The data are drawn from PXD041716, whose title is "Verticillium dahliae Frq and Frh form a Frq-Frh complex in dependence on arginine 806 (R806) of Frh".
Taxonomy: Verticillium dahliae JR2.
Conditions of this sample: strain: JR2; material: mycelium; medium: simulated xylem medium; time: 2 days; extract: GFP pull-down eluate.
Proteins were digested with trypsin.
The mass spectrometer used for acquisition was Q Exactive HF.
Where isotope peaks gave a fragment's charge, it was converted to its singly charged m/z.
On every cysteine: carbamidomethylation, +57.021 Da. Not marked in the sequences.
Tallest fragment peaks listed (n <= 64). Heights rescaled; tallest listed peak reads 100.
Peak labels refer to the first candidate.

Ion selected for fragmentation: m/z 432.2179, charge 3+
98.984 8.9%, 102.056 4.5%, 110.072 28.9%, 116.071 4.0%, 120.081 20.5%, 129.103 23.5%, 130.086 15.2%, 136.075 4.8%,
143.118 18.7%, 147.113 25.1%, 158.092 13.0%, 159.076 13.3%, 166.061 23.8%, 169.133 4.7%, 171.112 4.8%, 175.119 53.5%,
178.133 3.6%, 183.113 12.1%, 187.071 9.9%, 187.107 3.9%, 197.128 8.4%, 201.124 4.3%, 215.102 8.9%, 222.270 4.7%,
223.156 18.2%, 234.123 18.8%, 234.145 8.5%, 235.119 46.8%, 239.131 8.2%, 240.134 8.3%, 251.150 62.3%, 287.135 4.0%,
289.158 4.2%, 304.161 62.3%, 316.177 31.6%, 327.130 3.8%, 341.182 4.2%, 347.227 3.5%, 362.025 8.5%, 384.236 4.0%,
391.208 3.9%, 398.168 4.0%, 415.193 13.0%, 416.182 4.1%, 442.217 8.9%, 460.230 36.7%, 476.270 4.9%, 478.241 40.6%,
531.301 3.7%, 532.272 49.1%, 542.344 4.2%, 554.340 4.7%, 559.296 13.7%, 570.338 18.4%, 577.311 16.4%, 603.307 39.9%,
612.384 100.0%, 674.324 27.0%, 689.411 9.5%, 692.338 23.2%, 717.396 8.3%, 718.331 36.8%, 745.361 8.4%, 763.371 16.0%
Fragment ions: 102.056 [imm E], 110.072 [imm H], 143.118 [internal AV-CO], 158.092 [y1-NH3], 159.076 [internal DA-CO], 169.133 [internal PV-CO], 171.112 [internal AV], 175.119 [y1], 187.071 [internal DA], 187.107 [internal SV], 197.128 [internal PV], 215.102 [internal VD], 235.119 [b2], 287.135 [y2-NH3], 289.158 [b6²⁺], 304.161 [y2], 316.177 [b3-H2O], 341.182 [internal PVGS], 391.208 [b4], 415.193 [y3-H2O], 416.182 [y3-NH3], 460.230 [b5-H2O], 478.241 [b5], 532.272 [y4], 559.296 [b6-H2O], 577.311 [b6], 603.307 [y5], 674.324 [b7-H2O], 692.338 [b7], 718.331 [y6], 745.361 [b8-H2O], 763.371 [b8]
Candidate: HPVGSVDAVEER
Estimated confidence: firm
Modifications: none
Share of listed intensity explained: 59%
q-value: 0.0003
From protein: Malate dehydrogenase (BJF96_g5591, A0A2J8CJ05)
Taxon: Verticillium dahliae
Neutral mass: 1293.632 Da
Order not fixed by the main ion series: H1-P2, V3-G4, V9-E10